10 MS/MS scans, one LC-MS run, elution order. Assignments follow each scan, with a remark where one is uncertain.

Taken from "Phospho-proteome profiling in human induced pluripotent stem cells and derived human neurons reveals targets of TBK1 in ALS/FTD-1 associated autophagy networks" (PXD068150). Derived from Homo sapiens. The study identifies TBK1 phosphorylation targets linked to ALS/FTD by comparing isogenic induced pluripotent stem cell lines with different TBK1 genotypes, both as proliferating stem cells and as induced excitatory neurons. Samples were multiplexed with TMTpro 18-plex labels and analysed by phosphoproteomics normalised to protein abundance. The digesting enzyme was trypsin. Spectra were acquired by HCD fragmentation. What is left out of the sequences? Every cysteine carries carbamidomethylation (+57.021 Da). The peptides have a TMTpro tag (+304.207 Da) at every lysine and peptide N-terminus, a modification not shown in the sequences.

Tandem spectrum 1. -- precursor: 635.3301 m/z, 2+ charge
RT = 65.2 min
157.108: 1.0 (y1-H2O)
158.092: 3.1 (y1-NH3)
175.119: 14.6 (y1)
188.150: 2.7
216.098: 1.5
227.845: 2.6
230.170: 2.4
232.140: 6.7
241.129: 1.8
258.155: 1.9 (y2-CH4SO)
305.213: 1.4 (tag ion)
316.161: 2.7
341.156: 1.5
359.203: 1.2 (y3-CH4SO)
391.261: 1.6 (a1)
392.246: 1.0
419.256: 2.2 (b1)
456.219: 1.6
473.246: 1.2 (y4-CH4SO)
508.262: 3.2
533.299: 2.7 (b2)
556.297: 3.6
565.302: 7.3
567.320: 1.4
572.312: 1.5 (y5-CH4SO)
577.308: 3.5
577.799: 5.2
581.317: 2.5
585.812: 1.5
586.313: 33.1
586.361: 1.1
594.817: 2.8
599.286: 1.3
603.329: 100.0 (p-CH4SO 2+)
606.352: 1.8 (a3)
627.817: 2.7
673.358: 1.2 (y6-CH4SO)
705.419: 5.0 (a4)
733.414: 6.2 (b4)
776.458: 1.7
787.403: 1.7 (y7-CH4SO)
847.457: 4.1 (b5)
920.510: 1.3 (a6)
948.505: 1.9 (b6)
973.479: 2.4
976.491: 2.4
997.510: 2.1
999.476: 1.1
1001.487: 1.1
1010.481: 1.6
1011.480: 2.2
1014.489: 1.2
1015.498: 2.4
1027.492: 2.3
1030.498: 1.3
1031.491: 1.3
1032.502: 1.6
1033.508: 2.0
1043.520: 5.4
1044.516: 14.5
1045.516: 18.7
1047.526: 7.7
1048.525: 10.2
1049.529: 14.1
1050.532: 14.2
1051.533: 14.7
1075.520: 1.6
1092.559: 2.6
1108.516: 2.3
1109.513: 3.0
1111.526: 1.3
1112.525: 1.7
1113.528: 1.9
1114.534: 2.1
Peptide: NNTVNTM(ox)R
Est. probability: 0.90
Observed mass: 1268.646 Da

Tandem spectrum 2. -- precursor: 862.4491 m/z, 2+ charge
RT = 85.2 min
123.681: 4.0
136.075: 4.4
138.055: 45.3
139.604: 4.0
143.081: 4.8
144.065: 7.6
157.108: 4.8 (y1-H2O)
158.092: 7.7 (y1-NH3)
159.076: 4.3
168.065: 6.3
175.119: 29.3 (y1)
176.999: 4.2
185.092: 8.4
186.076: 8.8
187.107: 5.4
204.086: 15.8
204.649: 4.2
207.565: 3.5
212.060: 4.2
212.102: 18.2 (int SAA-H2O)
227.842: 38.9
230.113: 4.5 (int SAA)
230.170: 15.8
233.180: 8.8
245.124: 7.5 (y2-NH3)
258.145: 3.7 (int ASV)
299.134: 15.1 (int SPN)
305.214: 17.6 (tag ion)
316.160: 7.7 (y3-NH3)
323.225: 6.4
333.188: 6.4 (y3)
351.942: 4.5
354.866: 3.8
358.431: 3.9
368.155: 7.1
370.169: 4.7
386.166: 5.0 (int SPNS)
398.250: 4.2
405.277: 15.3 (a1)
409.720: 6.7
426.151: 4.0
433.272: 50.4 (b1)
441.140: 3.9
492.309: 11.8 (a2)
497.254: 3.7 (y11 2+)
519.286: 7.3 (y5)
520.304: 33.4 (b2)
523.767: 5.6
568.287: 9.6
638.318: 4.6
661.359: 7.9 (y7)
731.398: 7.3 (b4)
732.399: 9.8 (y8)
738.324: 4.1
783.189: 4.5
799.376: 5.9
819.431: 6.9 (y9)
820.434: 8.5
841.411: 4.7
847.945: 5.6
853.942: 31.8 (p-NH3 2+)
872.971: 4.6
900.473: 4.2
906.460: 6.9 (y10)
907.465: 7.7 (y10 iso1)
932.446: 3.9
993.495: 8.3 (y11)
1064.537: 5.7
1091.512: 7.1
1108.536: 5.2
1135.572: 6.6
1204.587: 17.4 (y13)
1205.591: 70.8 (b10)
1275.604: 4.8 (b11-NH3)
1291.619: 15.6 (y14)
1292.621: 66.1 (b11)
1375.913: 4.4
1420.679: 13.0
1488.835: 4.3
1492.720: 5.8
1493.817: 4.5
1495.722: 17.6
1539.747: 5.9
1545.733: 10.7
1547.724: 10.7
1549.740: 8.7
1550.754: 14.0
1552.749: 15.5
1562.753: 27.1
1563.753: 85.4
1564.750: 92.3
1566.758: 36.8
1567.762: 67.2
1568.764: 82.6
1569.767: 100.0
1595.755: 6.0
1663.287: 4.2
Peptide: QSPNSSSAAASVASR
Est. probability: 0.99
Observed mass: 1722.884 Da

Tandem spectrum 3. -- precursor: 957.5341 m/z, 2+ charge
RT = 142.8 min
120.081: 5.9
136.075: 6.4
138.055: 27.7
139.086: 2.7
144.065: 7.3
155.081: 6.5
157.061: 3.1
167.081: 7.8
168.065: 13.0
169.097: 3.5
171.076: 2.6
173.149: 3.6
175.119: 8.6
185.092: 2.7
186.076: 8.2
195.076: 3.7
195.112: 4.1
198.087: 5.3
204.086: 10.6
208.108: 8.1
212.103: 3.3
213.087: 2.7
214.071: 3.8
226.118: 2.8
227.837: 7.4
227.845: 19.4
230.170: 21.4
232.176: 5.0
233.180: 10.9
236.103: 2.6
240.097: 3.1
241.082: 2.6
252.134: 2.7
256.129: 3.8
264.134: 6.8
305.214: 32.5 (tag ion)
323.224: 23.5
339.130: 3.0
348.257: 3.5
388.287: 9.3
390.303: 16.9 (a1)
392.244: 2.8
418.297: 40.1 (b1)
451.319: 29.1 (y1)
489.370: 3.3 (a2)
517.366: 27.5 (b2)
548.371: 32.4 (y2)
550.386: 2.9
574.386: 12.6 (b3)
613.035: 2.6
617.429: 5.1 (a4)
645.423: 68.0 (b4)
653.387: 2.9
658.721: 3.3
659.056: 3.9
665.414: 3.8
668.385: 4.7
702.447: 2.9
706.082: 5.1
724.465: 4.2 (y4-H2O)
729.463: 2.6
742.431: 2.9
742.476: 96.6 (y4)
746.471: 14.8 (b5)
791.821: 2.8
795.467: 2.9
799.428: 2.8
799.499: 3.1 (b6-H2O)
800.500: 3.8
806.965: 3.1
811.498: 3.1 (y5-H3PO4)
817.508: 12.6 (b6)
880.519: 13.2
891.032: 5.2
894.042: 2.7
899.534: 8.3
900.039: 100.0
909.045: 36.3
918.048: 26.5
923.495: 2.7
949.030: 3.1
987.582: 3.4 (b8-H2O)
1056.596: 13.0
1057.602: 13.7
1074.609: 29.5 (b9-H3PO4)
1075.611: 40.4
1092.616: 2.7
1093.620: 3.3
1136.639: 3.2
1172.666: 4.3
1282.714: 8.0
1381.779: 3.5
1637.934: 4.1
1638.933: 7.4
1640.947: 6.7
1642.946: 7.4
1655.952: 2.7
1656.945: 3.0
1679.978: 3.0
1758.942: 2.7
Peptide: LVGATATSS(ph)PPPK
Est. probability: 0.70
Next best: LVGATATS(ph)SPPPK 0.25
The doubt is over which residue is modified.
Observed mass: 1913.054 Da

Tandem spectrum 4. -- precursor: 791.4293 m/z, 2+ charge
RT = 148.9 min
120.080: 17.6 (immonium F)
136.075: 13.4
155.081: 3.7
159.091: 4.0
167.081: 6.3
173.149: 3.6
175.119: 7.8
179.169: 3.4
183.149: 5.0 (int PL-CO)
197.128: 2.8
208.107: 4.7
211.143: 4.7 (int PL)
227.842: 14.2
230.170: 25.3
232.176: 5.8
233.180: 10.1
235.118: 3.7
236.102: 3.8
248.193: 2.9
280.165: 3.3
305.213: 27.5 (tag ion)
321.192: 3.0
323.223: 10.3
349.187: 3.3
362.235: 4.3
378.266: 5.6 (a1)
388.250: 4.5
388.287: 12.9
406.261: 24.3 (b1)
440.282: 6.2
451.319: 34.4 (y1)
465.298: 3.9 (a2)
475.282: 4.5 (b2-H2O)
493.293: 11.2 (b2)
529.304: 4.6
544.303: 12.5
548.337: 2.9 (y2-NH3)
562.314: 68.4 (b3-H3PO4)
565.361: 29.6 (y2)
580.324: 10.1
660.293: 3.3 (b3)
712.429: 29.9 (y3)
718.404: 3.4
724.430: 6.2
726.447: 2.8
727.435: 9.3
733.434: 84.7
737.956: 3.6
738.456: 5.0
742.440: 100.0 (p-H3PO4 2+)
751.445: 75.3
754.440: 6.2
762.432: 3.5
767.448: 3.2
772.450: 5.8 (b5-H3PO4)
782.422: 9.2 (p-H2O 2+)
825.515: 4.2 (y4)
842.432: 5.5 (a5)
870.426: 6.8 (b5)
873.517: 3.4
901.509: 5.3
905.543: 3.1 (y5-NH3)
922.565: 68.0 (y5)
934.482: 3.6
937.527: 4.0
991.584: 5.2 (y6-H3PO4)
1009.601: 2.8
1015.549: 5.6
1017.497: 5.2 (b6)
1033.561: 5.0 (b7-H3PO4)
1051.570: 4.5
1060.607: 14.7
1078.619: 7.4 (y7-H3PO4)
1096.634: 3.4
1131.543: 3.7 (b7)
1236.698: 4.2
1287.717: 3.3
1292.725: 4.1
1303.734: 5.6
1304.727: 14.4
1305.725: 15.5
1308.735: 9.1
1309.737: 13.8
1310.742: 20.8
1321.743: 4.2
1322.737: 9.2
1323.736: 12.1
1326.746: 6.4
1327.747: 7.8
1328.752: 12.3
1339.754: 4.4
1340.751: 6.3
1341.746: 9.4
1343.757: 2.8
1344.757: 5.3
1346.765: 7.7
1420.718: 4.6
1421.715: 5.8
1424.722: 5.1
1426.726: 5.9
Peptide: TSS(ph)PLFNK
Est. probability: 0.95
Observed mass: 1580.844 Da

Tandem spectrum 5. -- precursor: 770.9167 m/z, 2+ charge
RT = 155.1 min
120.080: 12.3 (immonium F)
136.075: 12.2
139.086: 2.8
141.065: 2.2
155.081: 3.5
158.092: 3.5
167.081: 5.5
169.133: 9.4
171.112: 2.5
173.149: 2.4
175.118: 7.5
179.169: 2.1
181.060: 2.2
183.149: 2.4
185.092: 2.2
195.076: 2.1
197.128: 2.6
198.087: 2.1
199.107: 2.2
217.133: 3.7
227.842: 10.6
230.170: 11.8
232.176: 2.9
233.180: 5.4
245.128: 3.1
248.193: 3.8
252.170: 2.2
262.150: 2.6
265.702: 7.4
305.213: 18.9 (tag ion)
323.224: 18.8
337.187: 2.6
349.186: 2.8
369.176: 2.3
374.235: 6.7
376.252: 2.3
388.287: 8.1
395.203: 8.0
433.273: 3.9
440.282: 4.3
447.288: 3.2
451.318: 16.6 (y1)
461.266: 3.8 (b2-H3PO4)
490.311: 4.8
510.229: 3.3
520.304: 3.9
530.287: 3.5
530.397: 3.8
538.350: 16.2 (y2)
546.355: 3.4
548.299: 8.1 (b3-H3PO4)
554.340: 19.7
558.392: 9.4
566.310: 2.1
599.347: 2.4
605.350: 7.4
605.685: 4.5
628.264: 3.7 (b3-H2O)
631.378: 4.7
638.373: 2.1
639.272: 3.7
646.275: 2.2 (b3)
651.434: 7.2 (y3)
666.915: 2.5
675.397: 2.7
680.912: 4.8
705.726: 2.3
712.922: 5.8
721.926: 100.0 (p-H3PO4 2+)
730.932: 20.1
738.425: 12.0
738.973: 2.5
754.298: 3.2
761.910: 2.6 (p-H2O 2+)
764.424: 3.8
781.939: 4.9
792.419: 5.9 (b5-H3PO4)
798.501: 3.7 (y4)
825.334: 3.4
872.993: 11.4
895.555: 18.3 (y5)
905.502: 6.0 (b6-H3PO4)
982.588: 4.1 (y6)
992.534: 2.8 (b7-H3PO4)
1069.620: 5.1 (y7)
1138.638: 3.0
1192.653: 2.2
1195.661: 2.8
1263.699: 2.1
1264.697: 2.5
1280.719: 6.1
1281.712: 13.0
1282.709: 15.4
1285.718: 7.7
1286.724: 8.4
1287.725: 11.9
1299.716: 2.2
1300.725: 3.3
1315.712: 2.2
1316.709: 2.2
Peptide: S(ph)SSPFLSK
Est. probability: 0.98
Observed mass: 1539.819 Da

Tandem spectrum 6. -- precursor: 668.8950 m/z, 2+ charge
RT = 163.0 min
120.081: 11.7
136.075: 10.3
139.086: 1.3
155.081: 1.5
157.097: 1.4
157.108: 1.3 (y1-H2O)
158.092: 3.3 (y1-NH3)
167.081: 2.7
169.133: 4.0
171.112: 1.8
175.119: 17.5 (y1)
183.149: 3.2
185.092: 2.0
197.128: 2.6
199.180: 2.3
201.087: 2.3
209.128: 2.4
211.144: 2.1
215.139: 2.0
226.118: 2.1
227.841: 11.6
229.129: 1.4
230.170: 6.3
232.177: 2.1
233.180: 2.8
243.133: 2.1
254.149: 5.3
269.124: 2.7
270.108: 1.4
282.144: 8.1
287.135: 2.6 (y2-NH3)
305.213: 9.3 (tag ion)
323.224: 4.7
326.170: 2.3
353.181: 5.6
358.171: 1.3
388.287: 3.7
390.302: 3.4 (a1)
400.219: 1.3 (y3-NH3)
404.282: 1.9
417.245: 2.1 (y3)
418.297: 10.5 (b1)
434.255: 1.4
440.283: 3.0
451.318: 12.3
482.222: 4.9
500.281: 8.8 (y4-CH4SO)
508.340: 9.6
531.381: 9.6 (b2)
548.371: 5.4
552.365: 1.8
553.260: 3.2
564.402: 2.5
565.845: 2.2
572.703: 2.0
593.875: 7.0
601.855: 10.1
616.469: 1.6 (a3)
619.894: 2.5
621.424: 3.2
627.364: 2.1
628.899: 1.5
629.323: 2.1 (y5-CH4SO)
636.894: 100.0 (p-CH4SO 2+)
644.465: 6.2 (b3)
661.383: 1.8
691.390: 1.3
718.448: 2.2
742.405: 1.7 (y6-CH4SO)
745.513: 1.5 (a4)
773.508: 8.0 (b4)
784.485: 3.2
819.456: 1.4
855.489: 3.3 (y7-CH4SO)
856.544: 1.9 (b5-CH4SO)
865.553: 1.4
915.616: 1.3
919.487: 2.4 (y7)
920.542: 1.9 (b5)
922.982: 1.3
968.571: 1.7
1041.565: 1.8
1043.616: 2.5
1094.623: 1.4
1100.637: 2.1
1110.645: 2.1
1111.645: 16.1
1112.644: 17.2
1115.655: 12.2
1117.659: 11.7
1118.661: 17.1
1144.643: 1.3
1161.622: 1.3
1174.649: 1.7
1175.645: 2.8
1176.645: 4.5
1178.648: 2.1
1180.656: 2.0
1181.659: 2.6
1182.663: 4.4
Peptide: LIIEM(ox)LER
Est. probability: 0.90
Observed mass: 1335.775 Da

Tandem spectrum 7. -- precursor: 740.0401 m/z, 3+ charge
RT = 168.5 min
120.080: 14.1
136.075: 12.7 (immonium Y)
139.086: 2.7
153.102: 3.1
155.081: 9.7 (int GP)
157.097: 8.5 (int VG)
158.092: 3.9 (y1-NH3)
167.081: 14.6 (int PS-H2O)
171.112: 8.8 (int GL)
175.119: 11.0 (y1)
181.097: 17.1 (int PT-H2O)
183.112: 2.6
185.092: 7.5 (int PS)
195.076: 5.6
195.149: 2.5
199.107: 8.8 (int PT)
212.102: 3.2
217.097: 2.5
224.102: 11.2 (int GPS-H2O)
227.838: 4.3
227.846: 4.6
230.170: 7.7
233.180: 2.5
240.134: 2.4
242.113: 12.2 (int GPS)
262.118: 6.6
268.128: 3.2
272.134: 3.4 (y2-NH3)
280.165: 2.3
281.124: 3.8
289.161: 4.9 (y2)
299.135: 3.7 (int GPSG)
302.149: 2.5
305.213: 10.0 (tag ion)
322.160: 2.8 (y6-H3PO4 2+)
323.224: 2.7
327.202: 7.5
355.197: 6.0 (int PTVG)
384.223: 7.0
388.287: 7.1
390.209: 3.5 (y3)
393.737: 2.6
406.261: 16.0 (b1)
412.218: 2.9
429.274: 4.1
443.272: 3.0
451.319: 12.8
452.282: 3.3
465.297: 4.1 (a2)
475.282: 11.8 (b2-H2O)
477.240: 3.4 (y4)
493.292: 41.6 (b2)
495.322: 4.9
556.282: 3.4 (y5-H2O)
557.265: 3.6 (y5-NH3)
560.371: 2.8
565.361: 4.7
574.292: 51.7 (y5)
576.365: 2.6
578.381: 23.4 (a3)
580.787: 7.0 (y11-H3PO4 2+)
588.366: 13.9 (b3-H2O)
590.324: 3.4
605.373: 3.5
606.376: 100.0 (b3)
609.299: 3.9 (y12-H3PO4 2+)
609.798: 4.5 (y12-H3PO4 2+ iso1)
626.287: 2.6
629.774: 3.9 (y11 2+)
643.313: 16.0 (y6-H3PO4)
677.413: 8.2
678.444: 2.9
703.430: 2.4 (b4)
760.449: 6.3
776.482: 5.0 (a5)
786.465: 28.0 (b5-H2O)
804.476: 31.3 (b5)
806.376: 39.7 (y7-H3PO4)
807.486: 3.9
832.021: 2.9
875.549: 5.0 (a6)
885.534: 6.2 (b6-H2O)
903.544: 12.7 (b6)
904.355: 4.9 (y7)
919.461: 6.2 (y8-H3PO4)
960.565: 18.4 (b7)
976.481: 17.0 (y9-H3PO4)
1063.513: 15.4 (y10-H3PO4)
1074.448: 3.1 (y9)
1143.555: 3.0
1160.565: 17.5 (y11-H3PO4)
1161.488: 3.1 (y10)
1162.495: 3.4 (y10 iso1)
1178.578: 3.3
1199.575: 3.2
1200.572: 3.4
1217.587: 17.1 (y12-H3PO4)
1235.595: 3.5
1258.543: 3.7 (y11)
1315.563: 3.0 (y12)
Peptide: TSLPTVGPSGLYS(ph)PSTNR
Est. probability: 0.99
Observed mass: 2217.098 Da

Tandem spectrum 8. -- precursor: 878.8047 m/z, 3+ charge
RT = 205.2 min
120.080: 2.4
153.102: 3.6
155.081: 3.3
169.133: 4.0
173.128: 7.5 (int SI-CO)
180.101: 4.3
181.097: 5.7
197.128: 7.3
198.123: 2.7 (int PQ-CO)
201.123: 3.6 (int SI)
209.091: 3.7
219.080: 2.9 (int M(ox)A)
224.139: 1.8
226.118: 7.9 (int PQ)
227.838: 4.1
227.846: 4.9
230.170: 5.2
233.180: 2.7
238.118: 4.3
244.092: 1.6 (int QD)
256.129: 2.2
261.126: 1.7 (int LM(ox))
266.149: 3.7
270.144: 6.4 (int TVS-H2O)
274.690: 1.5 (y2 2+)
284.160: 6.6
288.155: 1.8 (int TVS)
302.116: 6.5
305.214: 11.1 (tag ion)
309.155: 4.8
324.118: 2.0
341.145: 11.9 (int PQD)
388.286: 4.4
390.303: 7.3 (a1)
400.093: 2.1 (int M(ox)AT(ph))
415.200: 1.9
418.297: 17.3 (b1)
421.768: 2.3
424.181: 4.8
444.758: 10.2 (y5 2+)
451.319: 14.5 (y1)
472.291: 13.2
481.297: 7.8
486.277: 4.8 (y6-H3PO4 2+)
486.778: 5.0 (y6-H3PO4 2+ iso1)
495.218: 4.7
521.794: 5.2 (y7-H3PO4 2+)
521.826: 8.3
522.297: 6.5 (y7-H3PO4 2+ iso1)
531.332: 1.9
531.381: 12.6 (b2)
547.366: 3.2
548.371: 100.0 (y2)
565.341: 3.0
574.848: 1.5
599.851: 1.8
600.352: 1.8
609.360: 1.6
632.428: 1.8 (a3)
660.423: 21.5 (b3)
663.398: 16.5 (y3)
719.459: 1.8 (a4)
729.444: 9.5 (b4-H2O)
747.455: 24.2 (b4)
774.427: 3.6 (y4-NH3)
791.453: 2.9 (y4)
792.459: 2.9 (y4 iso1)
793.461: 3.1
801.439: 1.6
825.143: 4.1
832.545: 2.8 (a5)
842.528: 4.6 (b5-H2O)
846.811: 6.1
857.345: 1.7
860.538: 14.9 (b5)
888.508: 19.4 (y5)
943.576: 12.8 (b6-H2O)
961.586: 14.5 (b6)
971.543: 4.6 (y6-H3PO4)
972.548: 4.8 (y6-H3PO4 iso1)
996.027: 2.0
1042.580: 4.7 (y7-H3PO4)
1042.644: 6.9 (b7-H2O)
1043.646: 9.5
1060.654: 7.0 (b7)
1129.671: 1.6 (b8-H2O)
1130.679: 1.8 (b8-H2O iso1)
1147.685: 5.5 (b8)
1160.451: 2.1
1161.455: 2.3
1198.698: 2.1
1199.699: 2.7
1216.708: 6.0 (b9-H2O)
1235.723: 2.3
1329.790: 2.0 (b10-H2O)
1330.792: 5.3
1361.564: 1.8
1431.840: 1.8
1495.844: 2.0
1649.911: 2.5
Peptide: ILESITVSSLM(ox)AT(ph)PQDPK
Est. probability: 0.99
Observed mass: 2633.392 Da

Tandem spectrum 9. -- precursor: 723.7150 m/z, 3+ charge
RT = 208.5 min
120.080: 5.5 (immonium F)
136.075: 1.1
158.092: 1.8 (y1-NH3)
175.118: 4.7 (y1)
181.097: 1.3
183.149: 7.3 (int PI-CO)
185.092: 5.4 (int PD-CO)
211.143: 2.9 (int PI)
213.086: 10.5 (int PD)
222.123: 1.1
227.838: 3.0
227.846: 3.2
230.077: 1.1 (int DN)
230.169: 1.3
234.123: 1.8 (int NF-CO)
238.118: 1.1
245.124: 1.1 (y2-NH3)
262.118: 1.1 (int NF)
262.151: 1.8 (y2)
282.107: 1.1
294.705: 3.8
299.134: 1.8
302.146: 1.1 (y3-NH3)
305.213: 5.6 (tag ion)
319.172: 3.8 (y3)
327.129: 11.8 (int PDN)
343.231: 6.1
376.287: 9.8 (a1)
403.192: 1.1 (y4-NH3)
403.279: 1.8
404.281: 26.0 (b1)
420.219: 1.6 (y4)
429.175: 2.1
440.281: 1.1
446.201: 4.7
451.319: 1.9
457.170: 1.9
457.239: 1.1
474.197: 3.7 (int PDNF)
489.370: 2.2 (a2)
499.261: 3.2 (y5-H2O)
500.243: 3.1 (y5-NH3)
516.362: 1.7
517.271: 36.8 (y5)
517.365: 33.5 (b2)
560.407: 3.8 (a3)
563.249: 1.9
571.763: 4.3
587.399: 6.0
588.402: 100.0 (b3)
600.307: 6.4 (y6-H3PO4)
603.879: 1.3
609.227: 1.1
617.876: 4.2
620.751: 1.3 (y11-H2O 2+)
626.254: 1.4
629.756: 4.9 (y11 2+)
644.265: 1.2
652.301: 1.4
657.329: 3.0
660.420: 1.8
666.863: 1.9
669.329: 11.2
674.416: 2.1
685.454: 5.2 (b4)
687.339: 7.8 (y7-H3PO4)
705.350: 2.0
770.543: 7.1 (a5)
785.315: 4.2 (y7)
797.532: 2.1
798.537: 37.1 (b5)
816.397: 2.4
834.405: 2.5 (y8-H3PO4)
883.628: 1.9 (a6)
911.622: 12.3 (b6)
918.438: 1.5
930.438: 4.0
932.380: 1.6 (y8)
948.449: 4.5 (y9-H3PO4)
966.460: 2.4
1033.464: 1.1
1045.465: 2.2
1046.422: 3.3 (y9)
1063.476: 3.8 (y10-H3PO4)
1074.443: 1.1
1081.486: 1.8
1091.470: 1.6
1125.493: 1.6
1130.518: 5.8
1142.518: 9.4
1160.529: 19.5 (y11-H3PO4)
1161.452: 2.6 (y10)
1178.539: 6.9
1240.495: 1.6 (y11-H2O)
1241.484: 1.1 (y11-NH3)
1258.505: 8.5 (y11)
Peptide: VLAPILPDNFST(ph)PTGSR
Est. probability: 0.95
Next best: VLAPILPDNFS(ph)TPTGSR 0.05
The doubt is over which residue is modified.
Observed mass: 2168.123 Da

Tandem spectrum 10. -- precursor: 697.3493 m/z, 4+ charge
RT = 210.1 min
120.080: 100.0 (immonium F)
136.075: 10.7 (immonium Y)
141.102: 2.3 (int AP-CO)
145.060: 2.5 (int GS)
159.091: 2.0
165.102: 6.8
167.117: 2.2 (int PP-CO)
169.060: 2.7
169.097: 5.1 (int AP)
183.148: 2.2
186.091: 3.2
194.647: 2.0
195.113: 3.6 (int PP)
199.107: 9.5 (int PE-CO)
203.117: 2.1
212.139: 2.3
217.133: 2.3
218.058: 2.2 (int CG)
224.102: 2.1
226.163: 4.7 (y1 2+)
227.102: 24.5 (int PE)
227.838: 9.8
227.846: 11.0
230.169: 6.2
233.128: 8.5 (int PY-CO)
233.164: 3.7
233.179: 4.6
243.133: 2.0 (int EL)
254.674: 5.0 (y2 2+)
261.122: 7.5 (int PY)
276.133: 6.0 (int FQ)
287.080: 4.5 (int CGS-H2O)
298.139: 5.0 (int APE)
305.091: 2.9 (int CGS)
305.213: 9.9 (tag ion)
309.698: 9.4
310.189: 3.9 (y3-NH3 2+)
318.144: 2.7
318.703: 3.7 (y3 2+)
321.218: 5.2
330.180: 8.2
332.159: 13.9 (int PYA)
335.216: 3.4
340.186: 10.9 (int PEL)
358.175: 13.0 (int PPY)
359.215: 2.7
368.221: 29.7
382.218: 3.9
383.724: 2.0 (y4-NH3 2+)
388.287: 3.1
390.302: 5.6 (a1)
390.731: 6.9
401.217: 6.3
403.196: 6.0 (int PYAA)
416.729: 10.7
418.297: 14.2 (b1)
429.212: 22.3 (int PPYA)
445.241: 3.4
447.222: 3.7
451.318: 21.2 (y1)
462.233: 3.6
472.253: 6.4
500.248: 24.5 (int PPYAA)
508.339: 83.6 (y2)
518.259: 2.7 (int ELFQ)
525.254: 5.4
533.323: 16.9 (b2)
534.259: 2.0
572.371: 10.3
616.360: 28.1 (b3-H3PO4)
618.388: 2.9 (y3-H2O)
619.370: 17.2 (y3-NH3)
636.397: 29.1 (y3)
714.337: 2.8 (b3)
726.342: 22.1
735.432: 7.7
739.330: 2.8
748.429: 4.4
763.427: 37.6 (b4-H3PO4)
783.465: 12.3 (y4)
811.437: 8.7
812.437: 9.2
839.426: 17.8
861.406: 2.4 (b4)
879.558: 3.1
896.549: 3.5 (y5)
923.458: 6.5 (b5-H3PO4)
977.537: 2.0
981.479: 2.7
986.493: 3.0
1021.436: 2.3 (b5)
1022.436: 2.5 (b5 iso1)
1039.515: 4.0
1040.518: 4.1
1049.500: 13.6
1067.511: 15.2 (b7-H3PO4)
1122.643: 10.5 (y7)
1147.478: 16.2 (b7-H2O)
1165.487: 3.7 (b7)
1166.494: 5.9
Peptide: LDT(ph)FCGSPPYAAPELFQGK
Est. probability: 0.99
Observed mass: 2785.368 Da